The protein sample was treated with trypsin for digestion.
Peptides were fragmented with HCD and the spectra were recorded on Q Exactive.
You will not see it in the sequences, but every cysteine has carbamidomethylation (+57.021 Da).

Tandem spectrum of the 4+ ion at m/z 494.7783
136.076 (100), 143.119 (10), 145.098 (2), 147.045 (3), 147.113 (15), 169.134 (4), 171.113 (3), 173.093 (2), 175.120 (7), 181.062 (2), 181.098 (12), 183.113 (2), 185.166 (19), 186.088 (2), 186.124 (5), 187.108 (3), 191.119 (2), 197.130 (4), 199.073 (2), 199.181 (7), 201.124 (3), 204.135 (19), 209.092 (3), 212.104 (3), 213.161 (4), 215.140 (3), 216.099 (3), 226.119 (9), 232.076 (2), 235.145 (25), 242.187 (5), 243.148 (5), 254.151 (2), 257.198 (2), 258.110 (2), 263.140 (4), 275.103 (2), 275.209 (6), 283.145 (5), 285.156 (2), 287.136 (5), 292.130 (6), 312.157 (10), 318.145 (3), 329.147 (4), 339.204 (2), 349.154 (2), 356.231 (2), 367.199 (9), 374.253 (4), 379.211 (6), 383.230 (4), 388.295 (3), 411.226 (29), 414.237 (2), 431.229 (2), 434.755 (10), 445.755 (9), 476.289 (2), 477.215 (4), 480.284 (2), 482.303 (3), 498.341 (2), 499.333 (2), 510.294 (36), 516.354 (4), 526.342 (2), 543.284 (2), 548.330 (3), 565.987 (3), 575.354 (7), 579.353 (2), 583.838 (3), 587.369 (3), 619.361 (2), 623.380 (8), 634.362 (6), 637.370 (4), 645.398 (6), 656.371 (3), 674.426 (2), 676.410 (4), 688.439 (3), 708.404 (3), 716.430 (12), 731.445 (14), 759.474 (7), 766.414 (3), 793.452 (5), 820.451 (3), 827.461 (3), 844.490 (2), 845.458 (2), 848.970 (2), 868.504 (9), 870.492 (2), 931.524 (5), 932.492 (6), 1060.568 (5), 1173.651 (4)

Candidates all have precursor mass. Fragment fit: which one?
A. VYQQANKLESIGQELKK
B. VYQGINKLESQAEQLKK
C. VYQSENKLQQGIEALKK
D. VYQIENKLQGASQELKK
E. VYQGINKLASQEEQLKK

VYQGINKLESQAEQLKK, candidate B. Count the b and y ions that match: 6 for A, 14 for B, 5 for C, 6 for D and 11 for E.

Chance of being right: 99%
Identified fragments: Y immonium (136.076), y1 (147.113), a2 (235.145), y2-H2O (257.198), b2 (263.140), y2 (275.209), GIN internal (285.156), SQA internal (287.136), QAE internal (329.147), YQG internal (349.154), INK internal (356.231), y3 (388.295), y7-NH3²⁺ (414.237), y4-H2O (498.341), y13³⁺ (510.294), y4 (516.354), y5 (645.398), y12²⁺ (708.404), y6 (716.430), y14²⁺ (793.452), y7-NH3 (827.461), y7 (844.490), y15-NH3²⁺ (848.970), y8 (931.524), y9 (1060.568), y10 (1173.651)